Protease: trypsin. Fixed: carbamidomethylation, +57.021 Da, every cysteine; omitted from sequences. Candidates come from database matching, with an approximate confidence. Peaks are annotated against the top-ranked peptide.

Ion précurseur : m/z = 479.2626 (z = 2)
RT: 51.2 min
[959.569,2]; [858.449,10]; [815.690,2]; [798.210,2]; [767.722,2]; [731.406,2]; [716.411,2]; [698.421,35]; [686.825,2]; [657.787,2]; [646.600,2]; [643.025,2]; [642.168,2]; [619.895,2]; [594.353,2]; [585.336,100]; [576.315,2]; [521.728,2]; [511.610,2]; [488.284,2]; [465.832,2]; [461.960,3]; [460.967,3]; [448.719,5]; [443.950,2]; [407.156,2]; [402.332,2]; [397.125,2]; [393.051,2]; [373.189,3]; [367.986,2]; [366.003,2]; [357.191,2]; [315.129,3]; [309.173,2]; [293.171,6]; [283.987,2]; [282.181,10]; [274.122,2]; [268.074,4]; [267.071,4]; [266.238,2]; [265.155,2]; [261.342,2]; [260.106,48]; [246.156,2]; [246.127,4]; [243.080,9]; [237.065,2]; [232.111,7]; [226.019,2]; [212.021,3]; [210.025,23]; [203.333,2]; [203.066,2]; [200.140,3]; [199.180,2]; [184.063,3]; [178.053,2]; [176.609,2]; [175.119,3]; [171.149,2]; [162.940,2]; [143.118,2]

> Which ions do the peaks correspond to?
y5 = 585.336; b2 = 260.106; y6 = 698.421; y7 = 858.449; a2 = 232.111; y5²⁺ = 293.171; internal CI-CO = 246.127; b3 = 373.189; y1 = 175.119; y4 = 488.284; y2 = 246.156; internal CI = 274.122

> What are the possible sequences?
VCIPEIAR
Certainty: 0.99
Could also be: nothing close

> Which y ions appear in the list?
y1, y2, y4, y5, y6 and y7.